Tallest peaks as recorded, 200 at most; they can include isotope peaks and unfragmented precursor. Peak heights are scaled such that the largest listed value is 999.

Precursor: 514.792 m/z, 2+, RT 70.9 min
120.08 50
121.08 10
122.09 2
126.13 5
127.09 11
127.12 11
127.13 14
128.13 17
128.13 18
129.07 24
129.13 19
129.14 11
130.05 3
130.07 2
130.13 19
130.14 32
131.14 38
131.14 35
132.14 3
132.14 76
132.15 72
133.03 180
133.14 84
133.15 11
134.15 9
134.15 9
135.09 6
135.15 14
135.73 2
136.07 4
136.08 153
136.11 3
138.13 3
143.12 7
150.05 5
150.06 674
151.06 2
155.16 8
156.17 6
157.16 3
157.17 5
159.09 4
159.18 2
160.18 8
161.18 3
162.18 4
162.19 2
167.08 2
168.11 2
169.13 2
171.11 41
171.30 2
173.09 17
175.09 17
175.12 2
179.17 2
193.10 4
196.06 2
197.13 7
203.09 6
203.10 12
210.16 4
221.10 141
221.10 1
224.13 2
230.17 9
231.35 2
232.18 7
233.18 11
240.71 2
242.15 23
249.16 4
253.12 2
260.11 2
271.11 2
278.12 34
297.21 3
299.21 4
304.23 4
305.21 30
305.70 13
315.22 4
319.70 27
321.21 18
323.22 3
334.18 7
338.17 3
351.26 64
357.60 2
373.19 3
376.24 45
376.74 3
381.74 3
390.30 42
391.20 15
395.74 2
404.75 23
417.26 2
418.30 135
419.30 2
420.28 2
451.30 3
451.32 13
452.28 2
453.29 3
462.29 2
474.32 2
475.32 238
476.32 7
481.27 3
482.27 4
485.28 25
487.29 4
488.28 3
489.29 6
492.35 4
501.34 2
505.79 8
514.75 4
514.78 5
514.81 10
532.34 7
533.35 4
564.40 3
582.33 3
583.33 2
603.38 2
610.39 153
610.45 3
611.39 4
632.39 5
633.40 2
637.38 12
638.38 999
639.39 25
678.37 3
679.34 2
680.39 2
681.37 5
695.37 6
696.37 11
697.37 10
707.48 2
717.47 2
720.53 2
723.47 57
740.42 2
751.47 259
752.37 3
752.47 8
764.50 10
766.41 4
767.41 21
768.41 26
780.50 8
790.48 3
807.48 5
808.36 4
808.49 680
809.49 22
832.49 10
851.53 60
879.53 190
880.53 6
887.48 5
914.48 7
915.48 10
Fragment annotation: 150.06 -> y1; 221.10 -> y2; 278.12 -> y3; 391.20 -> y4; 418.30 -> b1; 475.32 -> b2; 638.38 -> b3; 751.47 -> b4; 808.49 -> b5; 879.53 -> b6; 203.09 -> y2-H2O; 260.11 -> y3-H2O; 373.19 -> y4-H2O; 790.48 -> b5-H2O; 390.30 -> a1; 610.39 -> a3; 723.47 -> a4; 780.50 -> a5; 851.53 -> a6; 505.79 -> parent-H2O(2+); 129.07 -> int GA; 143.12 -> int LG-CO; 171.11 -> int LG; 242.15 -> int LGA; 334.18 -> int GYL; 136.08 -> imm. Y; 305.21 -> cleaved tag; 126.13 -> reporter; 127.12 -> reporter; 127.13 -> reporter; 128.13 -> reporter; 128.13 -> reporter; 129.13 -> reporter; 129.14 -> reporter; 130.13 -> reporter; 130.14 -> reporter; 131.14 -> reporter; 131.14 -> reporter; 132.14 -> reporter; 132.14 -> reporter; 132.15 -> reporter; 133.14 -> reporter; 133.15 -> reporter; 134.15 -> reporter; 134.15 -> reporter; 135.15 -> reporter; 151.06 -> y1 13C; 419.30 -> b1 13C; 476.32 -> b2 13C; 611.39 -> a3 13C; 639.39 -> b3 13C; 752.47 -> b4 13C; 809.49 -> b5 13C; 880.53 -> b6 13C
Likeliest peptide: [TMTpro]-IGYLGAM
Match probability: 99%
Alternative assignments: none
Modifications: a TMTpro tag on the N-terminus; Bonds covered: 6 of 6; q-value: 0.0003; From protein: AP-1 complex subunit gamma-1 (Ap1g1, P22892); Position in protein: 84-90; Organism: Mus musculus; Precursor neutral mass: 1027.569 Da; Termini: one end was not made by the enzyme; Order taken from the database: none

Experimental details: The biological source of the sample is Mus musculus. Conditions of this sample: extract: streptavidin-enriched biotinylated proteins; fraction: fraction 7. Proteins were digested with trypsin. For these spectra the fragmentation method was HCD.